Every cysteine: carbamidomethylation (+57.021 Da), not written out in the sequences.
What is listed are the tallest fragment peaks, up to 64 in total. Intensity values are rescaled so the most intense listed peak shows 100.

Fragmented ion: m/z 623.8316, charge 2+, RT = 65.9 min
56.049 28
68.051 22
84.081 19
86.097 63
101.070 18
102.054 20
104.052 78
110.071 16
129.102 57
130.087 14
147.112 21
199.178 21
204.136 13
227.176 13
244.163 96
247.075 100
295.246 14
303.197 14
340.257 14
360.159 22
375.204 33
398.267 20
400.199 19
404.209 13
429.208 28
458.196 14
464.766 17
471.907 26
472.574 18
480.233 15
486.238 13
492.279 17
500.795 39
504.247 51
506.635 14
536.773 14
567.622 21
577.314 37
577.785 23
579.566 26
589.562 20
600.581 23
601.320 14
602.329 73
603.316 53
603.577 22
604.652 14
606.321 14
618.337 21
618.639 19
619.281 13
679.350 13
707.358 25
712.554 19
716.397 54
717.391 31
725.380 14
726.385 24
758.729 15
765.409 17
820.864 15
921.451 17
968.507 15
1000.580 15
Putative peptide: MDLK(carb)IVEMPK, possible; MDLK(carb)LVEMPK, possible
The sequence fits with Ile and with Leu.
Marked peaks (best match): [(84.081, "immonium K-17"), (86.097, "immonium L/I"), (102.054, "immonium E"), (104.052, "immonium M"), (129.102, "y1-18"), (130.087, "y1-17"), (147.112, "y1"), (244.163, "y2"), (247.075, "b2"), (360.159, "b3"), (375.204, "y3"), (486.238, "y4-18"), (492.279, "y8-17^2+"), (500.795, "y8^2+"), (504.247, "y4"), (603.316, "y5"), (716.397, "y6"), (726.385, "b6-17"), (1000.580, "y8")]

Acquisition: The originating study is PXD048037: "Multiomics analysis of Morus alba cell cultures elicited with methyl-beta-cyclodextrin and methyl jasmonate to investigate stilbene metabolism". Sample: Morus alba. Sample details: material: suspension culture cells; extract: total protein, phenol extraction, tryptic digest. The peptides result from digestion with trypsin. Instrument: 6550 iFunnel Q-TOF LC/MS, CID.